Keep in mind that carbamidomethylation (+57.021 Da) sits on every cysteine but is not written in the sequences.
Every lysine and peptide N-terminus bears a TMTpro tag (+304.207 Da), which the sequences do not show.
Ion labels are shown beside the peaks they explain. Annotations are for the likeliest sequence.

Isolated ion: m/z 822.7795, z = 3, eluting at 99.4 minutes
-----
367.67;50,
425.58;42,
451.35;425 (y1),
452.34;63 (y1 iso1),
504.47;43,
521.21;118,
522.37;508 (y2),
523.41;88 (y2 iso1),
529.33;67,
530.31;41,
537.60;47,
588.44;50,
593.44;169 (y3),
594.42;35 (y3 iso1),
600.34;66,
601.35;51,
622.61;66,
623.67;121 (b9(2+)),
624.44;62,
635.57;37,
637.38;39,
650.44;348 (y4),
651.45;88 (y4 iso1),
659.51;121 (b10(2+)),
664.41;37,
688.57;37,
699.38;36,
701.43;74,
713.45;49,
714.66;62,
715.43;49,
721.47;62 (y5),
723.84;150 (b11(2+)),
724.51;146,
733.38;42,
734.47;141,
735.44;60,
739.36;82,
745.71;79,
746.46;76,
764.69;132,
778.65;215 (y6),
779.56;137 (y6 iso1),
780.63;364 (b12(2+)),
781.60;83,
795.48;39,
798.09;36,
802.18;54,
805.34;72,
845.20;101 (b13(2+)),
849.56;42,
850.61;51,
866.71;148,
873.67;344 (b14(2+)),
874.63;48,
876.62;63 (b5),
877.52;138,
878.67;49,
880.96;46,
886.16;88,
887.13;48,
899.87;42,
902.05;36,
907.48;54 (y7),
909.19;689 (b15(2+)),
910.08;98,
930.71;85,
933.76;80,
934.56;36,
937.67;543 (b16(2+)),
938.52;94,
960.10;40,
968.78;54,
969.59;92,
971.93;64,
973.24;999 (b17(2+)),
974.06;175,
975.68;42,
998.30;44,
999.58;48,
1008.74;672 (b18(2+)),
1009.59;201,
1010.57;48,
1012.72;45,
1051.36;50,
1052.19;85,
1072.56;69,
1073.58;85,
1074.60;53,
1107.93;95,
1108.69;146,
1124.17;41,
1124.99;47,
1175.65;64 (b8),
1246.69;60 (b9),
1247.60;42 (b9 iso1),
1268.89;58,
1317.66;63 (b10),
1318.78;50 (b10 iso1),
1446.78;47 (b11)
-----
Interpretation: DDIDLDALAAEIEGAGAAK, 99%
Formula: C94[13C]14H178N22[15N]4O38
Mass error: +0.8 ppm
Intensity explained: 58%
Bonds covered: 12 of 18
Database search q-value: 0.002
From protein: Eukaryotic translation initiation factor 5B (EIF5B, O60841)
Residues: 15-33
Species: Homo sapiens

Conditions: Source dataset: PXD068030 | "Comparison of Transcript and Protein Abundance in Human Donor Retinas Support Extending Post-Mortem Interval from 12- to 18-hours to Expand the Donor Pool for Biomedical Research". Taxonomy: Homo sapiens. The sample: material: retina (macular punch inferior to fovea); mixed in multiplex: post-mortem interval 12 h and 18 h, 7 donors; fraction: high pH fraction 22% acetonitrile. Enzyme used for proteolysis: trypsin. Acquisition details: instrument Orbitrap Eclipse, fragmentation CID. Fragment m/z values are accurate only to about 0.5.